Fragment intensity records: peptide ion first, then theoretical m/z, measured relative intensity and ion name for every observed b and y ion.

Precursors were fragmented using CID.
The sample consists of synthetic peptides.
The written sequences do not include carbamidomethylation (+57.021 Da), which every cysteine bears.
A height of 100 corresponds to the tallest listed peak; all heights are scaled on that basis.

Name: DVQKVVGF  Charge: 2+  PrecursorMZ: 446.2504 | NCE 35
m/z=166.0863 | RelativeIntensity=18 | assignment=y1
m/z=215.1026 | RelativeIntensity=39 | assignment=b2
m/z=223.1077 | RelativeIntensity=51 | assignment=y2
m/z=322.1761 | RelativeIntensity=20 | assignment=y3
m/z=339.2027 | RelativeIntensity=29 | assignment=y6++
m/z=343.1612 | RelativeIntensity=12 | assignment=b3
m/z=363.7109 | RelativeIntensity=3 | assignment=b7++
m/z=388.7369 | RelativeIntensity=3 | assignment=y7++
m/z=421.2445 | RelativeIntensity=3 | assignment=y4
m/z=471.2562 | RelativeIntensity=3 | assignment=b4
m/z=549.3395 | RelativeIntensity=31 | assignment=y5
m/z=570.3246 | RelativeIntensity=22 | assignment=b5
m/z=669.3930 | RelativeIntensity=75 | assignment=b6
m/z=677.3981 | RelativeIntensity=100 | assignment=y6
m/z=726.4145 | RelativeIntensity=16 | assignment=b7

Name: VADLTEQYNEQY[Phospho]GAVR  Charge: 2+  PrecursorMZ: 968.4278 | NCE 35
m/z=286.1397 | RelativeIntensity=3 | assignment=b3
m/z=345.2245 | RelativeIntensity=8 | assignment=y3
m/z=399.2238 | RelativeIntensity=6 | assignment=b4
m/z=402.2459 | RelativeIntensity=20 | assignment=y4
m/z=500.2715 | RelativeIntensity=8 | assignment=b5
m/z=508.7135 | RelativeIntensity=4 | assignment=y8++
m/z=590.2452 | RelativeIntensity=2 | assignment=y9++
m/z=629.3141 | RelativeIntensity=20 | assignment=b6
m/z=645.2756 | RelativeIntensity=39 | assignment=y5
m/z=654.2744 | RelativeIntensity=3 | assignment=y10++
m/z=757.3727 | RelativeIntensity=20 | assignment=b7
m/z=769.3196 | RelativeIntensity=12 | assignment=y12++
m/z=773.3342 | RelativeIntensity=15 | assignment=y6
m/z=825.8616 | RelativeIntensity=19 | assignment=y13++
m/z=883.3751 | RelativeIntensity=20 | assignment=y14++
m/z=902.3768 | RelativeIntensity=35 | assignment=y7
m/z=918.8936 | RelativeIntensity=48 | assignment=y15++
m/z=920.4360 | RelativeIntensity=67 | assignment=b8
m/z=1016.4197 | RelativeIntensity=100 | assignment=y8
m/z=1034.4789 | RelativeIntensity=13 | assignment=b9
m/z=1163.5215 | RelativeIntensity=18 | assignment=b10
m/z=1179.4830 | RelativeIntensity=85 | assignment=y9
m/z=1291.5801 | RelativeIntensity=27 | assignment=b11
m/z=1307.5416 | RelativeIntensity=17 | assignment=y10
m/z=1436.5842 | RelativeIntensity=23 | assignment=y11
m/z=1534.6097 | RelativeIntensity=15 | assignment=b12
m/z=1537.6318 | RelativeIntensity=19 | assignment=y12
m/z=1591.6312 | RelativeIntensity=3 | assignment=b13
m/z=1650.7159 | RelativeIntensity=3 | assignment=y13
m/z=1662.6683 | RelativeIntensity=8 | assignment=b14
m/z=1761.7367 | RelativeIntensity=18 | assignment=b15

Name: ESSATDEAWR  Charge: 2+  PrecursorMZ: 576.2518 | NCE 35
m/z=175.1190 | RelativeIntensity=15 | assignment=y1
m/z=217.0819 | RelativeIntensity=6 | assignment=b2
m/z=304.1139 | RelativeIntensity=2 | assignment=b3
m/z=338.6561 | RelativeIntensity=18 | assignment=y5++
m/z=361.1983 | RelativeIntensity=83 | assignment=y2
m/z=375.1510 | RelativeIntensity=5 | assignment=b4
m/z=389.1799 | RelativeIntensity=2 | assignment=y6++
m/z=424.6985 | RelativeIntensity=6 | assignment=y7++
m/z=432.2354 | RelativeIntensity=63 | assignment=y3
m/z=468.2145 | RelativeIntensity=19 | assignment=y8++
m/z=476.1987 | RelativeIntensity=7 | assignment=b5
m/z=511.7305 | RelativeIntensity=5 | assignment=y9++
m/z=561.2780 | RelativeIntensity=41 | assignment=y4
m/z=591.2256 | RelativeIntensity=3 | assignment=b6
m/z=676.3049 | RelativeIntensity=100 | assignment=y5
m/z=720.2682 | RelativeIntensity=5 | assignment=b7
m/z=777.3526 | RelativeIntensity=98 | assignment=y6
m/z=791.3054 | RelativeIntensity=8 | assignment=b8
m/z=848.3897 | RelativeIntensity=15 | assignment=y7
m/z=935.4218 | RelativeIntensity=24 | assignment=y8
m/z=977.3847 | RelativeIntensity=7 | assignment=b9

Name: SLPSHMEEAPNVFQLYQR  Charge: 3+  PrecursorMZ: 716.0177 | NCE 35
m/z=261.6372 | RelativeIntensity=1 | assignment=b5++
m/z=298.1761 | RelativeIntensity=2 | assignment=b3
m/z=303.1775 | RelativeIntensity=6 | assignment=y2
m/z=327.1574 | RelativeIntensity=3 | assignment=b6++
m/z=354.1954 | RelativeIntensity=2 | assignment=y5++
m/z=385.2082 | RelativeIntensity=3 | assignment=b4
m/z=391.6787 | RelativeIntensity=2 | assignment=b7++
m/z=427.7296 | RelativeIntensity=14 | assignment=y6++
m/z=456.2000 | RelativeIntensity=4 | assignment=b8++
m/z=466.2408 | RelativeIntensity=31 | assignment=y3
m/z=477.2638 | RelativeIntensity=5 | assignment=y7++
m/z=491.7186 | RelativeIntensity=4 | assignment=b9++
m/z=522.2671 | RelativeIntensity=2 | assignment=b5
m/z=534.2853 | RelativeIntensity=2 | assignment=y8++
m/z=540.2449 | RelativeIntensity=4 | assignment=b10++
m/z=579.3250 | RelativeIntensity=26 | assignment=y4
m/z=582.8116 | RelativeIntensity=100 | assignment=y9++
m/z=597.2664 | RelativeIntensity=18 | assignment=b11++
m/z=618.3302 | RelativeIntensity=14 | assignment=y10++
m/z=646.8006 | RelativeIntensity=59 | assignment=b12++
m/z=653.3076 | RelativeIntensity=10 | assignment=b6
m/z=682.8515 | RelativeIntensity=14 | assignment=y11++
m/z=707.3835 | RelativeIntensity=29 | assignment=y5
m/z=720.3348 | RelativeIntensity=2 | assignment=b13++
m/z=747.3728 | RelativeIntensity=7 | assignment=y12++
m/z=782.3502 | RelativeIntensity=9 | assignment=b7
m/z=784.3641 | RelativeIntensity=32 | assignment=b14++
m/z=812.8931 | RelativeIntensity=1 | assignment=y13++
m/z=840.9061 | RelativeIntensity=26 | assignment=b15++
m/z=854.4519 | RelativeIntensity=48 | assignment=y6
m/z=881.4225 | RelativeIntensity=4 | assignment=y14++
m/z=911.3928 | RelativeIntensity=12 | assignment=b8
m/z=922.4378 | RelativeIntensity=18 | assignment=b16++
m/z=924.9385 | RelativeIntensity=6 | assignment=y15++
m/z=953.5203 | RelativeIntensity=11 | assignment=y7
m/z=973.4649 | RelativeIntensity=16 | assignment=y16++
m/z=982.4299 | RelativeIntensity=38 | assignment=b9
m/z=986.4671 | RelativeIntensity=21 | assignment=b17++
m/z=1030.0070 | RelativeIntensity=3 | assignment=y17++
m/z=1067.5632 | RelativeIntensity=3 | assignment=y8
m/z=1164.6160 | RelativeIntensity=4 | assignment=y9
m/z=1193.5255 | RelativeIntensity=4 | assignment=b11
m/z=1292.5940 | RelativeIntensity=4 | assignment=b12